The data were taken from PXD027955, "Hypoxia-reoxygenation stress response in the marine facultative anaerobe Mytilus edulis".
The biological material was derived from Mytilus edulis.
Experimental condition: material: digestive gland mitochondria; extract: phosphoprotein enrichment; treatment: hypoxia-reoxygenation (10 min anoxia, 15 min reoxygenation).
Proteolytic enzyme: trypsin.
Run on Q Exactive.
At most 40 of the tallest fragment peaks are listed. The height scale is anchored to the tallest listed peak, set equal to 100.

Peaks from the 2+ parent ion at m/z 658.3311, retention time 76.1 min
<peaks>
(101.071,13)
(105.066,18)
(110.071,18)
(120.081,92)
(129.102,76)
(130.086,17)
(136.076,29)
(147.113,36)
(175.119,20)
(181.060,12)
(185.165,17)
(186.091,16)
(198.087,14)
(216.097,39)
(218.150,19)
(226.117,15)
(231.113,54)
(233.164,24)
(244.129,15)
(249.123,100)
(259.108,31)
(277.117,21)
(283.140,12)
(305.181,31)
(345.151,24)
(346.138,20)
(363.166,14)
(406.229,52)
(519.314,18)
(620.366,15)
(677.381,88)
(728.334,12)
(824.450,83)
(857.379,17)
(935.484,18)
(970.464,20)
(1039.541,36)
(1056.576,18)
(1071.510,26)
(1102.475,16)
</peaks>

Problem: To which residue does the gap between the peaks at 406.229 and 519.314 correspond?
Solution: The distance between the peaks is 113.085, which fits the residue mass of leucine or isoleucine (L/I), 113.084.

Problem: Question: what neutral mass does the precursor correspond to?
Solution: 1314.648 Da [(m/z − 1.00728) × 2].

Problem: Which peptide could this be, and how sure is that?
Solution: EFSQFGTITSAK
Confidence: near certain
Also possible: none in contention

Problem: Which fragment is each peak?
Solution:
* 101.071 = immonium Q
* 120.081 = immonium F
* 129.102 = y1-H2O
* 130.086 = y1-NH3
* 147.113 = y1
* 198.087 = internal-SQ-H2O
* 216.097 = internal-SQ
* 218.150 = y2
* 249.123 = a2
* 259.108 = b2-H2O
* 277.117 = b2
* 305.181 = y3
* 346.138 = b3-H2O
* 363.166 = internal-FSQ
* 406.229 = y4
* 519.314 = y5
* 620.366 = y6
* 677.381 = y7
* 824.450 = y8
* 935.484 = y9-NH3
* 1039.541 = y10

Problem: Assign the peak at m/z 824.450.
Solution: m/z 824.450 is identified as y8, representing the last 8 residues (FGTITSAK), charge 1+.

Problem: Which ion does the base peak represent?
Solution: Peak m/z 249.123 -> a2: the first 2 residues (EF), charge 1+, minus CO.

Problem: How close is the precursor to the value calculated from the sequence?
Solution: The deviation from the calculated m/z of 658.3301 is +1.6 ppm.